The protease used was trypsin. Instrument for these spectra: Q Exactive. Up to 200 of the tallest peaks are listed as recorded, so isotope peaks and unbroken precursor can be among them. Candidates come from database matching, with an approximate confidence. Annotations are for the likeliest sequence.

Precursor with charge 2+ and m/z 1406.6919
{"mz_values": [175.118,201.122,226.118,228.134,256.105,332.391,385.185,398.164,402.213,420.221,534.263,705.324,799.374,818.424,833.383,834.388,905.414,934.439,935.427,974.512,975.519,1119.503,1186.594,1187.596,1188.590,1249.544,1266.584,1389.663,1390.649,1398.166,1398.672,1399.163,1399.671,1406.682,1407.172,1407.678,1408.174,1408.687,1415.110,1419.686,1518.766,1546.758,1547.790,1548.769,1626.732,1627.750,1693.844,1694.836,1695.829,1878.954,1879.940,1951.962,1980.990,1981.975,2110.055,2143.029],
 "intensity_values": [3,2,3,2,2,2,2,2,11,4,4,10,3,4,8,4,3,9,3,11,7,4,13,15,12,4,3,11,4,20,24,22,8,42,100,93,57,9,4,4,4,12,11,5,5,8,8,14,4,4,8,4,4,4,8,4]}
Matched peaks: 420.221 is y3 +W[+15.9949]AK | 534.263 is y4 +N | 705.324 is y6 +GN | 833.383 is y8 +GA | 934.439 is y9 +T | 1119.503 is y11 +GQ | 1266.584 is y12 +F | 1626.732 is y15 +NFV | 226.118 is b3 +AGP | 818.424 is b8 | 974.512 is b9 +R | 1186.594 is b11 +PD | 1546.758 is b14 +NFV | 1693.844 is b15 +F | 1878.954 is b17 +GQ | 201.122 is y2-NH3 | 402.213 is y3-H2O | 1249.544 is y12-NH3 | 1518.766 is a14 | 1398.166 is precursor-NH3^2 | 1406.682 is precursor^2 | 834.388 is y8 iso1 | 975.519 is b9 iso1 | 1187.596 is b11 iso1 | 1188.590 is b11 iso2 | 1398.672 is precursor-NH3^2 iso1 | 1399.163 is precursor-NH3^2 iso2 | 1399.671 is precursor-NH3^2 iso3 | 1407.172 is precursor^2 iso1 | 1407.678 is precursor^2 iso2 | 1408.174 is precursor^2 iso3 | 1694.836 is b15 iso1 | 1695.829 is b15 iso2
What it could be:
#1 AGPFGQLFRPDNFVFGQTGAGNNW[+15.9949]AK - about even, 40%
#2 anything else - about even, 60%